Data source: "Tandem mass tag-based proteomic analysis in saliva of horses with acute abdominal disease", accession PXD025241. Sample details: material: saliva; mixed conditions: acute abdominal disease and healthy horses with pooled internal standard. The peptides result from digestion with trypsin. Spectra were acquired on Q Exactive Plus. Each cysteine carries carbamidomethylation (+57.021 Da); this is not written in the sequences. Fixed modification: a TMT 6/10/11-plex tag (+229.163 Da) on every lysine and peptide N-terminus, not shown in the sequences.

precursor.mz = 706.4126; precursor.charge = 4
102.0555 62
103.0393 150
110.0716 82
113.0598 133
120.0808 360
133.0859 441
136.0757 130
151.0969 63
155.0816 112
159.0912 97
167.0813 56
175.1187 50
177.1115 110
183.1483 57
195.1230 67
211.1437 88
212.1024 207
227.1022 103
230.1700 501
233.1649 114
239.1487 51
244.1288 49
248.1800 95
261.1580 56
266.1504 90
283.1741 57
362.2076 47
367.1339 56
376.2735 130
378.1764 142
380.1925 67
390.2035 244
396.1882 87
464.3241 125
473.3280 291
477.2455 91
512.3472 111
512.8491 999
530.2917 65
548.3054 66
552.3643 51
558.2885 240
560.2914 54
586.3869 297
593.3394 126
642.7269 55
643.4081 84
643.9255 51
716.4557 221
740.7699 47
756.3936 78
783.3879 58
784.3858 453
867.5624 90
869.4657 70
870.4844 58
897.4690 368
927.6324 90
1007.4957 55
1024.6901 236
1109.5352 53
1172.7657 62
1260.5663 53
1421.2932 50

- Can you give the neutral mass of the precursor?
  Applying (m/z − 1.00728) × 4 yields 2821.621 Da.

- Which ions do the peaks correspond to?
  y1 +K 376.2735
y2 +P 473.3280
y4 +PK 927.6324
y4++ 464.3241
y5 +P 1024.6901
y5++ 512.8491
y6++ +F 586.3869
y8++ +FI 716.4557
y14+++ 642.7269
b1 +C 390.2035
b3 +PA 558.2885
b5 +PE 784.3858
b6 +L 897.4690
a1 362.2076
a3 530.2917
a5 756.3936
internal PG 155.0816
internal LP-CO 183.1483
internal LP 211.1437
internal PGG 212.1024
internal PE 227.1022
internal FI-CO 233.1649
internal FI 261.1580
internal PAP 266.1504
internal PGGPS 396.1882
imm(E) 102.0555
imm(F) 120.0808
intact tag 230.1700

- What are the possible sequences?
    CPAPELPGGPSVFIFPPKPK, probability 0.99

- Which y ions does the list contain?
  y1, y2, y4, y5, y6, y8 and y14.

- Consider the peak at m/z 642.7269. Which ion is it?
  The ion y14+++ gives the peak at m/z 642.7269; it corresponds to the last 14 residues (PGGPSVFIFPPKPK), charge 3+.

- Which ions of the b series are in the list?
  b1, b3, b5 and b6.